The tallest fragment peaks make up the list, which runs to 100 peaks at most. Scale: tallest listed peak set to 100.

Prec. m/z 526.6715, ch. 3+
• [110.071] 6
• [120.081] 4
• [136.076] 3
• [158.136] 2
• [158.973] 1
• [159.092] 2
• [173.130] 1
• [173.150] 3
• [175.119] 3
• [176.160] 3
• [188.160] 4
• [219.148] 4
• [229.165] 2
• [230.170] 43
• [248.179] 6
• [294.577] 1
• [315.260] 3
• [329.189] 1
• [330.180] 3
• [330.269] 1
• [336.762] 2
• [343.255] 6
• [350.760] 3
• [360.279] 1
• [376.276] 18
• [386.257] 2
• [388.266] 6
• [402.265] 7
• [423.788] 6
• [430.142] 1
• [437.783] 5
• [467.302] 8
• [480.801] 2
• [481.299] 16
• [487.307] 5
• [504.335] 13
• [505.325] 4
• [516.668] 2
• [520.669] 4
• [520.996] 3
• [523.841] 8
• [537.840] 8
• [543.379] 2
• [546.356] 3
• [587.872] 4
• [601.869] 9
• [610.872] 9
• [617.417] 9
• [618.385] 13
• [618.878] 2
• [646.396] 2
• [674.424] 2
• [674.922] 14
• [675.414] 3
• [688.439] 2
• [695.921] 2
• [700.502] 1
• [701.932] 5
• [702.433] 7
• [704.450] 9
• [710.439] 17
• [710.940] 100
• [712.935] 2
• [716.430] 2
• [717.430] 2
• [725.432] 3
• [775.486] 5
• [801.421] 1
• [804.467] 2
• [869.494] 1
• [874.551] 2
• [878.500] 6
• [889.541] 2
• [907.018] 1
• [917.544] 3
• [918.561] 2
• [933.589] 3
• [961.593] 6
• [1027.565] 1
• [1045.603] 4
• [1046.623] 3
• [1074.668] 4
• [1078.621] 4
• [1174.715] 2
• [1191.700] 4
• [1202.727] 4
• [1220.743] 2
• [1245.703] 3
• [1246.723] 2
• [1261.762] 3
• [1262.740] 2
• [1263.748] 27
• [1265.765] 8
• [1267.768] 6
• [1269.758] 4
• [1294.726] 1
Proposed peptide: [TMT6plex]-LK[TMT6plex]CASLQK[TMT6plex]
How sure: 0.99
Modified residues: a TMT 6/10/11-plex tag on the N-terminus, a TMT 6/10/11-plex tag on K2 and a TMT 6/10/11-plex tag on K8; Calculated mass: 1576.9943 Da; Intensity explained: 36%; Bond coverage: 7 of 7; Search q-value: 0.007; Order not fixed by the main ion series: none
Peak annotations: y1 at 376.28; y2 at 504.34; y3 at 617.42; y4 at 704.45; y5 at 775.49; y6 at 878.50; y7^2+ at 618.39; b1 at 343.26; b2 at 700.50; b2^2+ at 350.76; b3^2+ at 402.27; b4 at 874.55; b4^2+ at 437.78; b5 at 961.59; b5^2+ at 481.30; b6 at 1074.67; b6^2+ at 537.84; b7 at 1202.73; b7^2+ at 601.87; y2-17 at 487.31; a1 at 315.26; a5 at 933.59; precursor-18^3+ at 520.67; precursor-17^3+ at 521.00; cleaved tag at 230.17

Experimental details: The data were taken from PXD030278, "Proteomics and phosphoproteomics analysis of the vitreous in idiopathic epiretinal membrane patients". Organism: Homo sapiens. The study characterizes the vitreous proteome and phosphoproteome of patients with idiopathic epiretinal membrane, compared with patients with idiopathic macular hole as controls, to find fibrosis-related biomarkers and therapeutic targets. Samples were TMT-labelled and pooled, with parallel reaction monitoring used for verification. Sample details: material: vitreous humor. Protein digestion was performed with trypsin. MS/MS on Orbitrap Exploris 480, fragmentation by HCD.